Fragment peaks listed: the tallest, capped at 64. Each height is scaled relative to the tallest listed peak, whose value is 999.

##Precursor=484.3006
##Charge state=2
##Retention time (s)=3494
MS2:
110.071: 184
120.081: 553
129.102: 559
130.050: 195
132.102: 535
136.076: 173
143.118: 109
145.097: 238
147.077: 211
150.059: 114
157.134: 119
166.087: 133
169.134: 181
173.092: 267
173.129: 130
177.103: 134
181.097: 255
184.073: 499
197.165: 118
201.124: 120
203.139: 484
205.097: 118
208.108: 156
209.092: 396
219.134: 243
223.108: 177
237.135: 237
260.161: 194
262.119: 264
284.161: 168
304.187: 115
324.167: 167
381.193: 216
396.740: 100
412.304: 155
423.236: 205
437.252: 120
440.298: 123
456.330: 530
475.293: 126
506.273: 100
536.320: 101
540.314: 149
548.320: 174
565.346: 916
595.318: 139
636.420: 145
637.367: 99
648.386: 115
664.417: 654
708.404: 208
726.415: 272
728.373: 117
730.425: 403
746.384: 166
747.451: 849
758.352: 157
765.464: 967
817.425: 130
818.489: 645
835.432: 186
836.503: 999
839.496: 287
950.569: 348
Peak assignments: 132.10 [y1] | 203.14 [y2] | 304.19 [y3] | 540.31 [y5] | 726.42 [y7] | 839.50 [y8] | 565.35 [b5] | 664.42 [b6] | 765.46 [b7] | 836.50 [b8] | 708.40 [y7-H2O] | 548.32 [b5-NH3] | 747.45 [b7-H2O] | 818.49 [b8-H2O] | 636.42 [a6] | 475.29 [parent-H2O++] | 145.10 [int TA-CO] | 173.09 [int TA] | 173.13 [int LS-CO] | 201.12 [int LS] | 237.14 [int VH] | 324.17 [int SVH] | 423.24 [int SVHV] | 437.25 [int LSVH] | 110.07 [H immonium]
Peptide call: KLSVHVTAL
Certainty: 0.99
Lower-ranked matches: none found
Modifications: none
Calculated mass: 966.5862 Da
Matched intensity: 53%
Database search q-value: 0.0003
Protein's organism: Homo sapiens
Measured neutral mass: 966.587 Da
Residues whose order the peaks leave open: S3-V4

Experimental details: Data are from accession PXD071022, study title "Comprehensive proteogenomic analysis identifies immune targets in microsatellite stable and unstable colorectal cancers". Sample: Homo sapiens. Experimental condition: material: primary tumor tissue (colon); clinical group: colorectal adenocarcinoma; extract: HLA class I peptides (W6/32 immunoprecipitation). Data were acquired on peptides that had not been treated with a protease. Mass spectrometer: Orbitrap Ascend.